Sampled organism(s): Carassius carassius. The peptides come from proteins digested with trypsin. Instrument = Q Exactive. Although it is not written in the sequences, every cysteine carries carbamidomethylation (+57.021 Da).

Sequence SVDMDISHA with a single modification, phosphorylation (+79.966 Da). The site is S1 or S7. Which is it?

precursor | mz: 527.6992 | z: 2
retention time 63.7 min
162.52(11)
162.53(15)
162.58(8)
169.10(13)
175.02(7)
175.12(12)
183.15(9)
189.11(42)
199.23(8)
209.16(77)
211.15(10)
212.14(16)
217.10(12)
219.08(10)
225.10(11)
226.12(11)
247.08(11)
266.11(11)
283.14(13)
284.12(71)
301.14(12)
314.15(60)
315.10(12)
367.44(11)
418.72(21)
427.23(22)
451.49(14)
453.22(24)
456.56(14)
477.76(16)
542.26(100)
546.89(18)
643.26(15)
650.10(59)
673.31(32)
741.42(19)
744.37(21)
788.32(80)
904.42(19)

It is S1, and not S7, that fits y3+ at 314.15, y5+ at 542.26 and y7+ at 788.32. The peptide is S(ph)VDMDISHA, with the modification on S1.

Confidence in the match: near certain, 99%
What each peak is: 542.26 -> y5+ | 788.32 -> y7+ | 284.12 -> b3-H3PO4+ | 314.15 -> y3+ | 673.31 -> y6+ | 427.23 -> y4+ | 643.26 -> b6-H3PO4+ | 169.10 -> b2-H3PO4+ | 247.08 -> internal DM | 225.10 -> internal SH | 219.08 -> internal DM-CO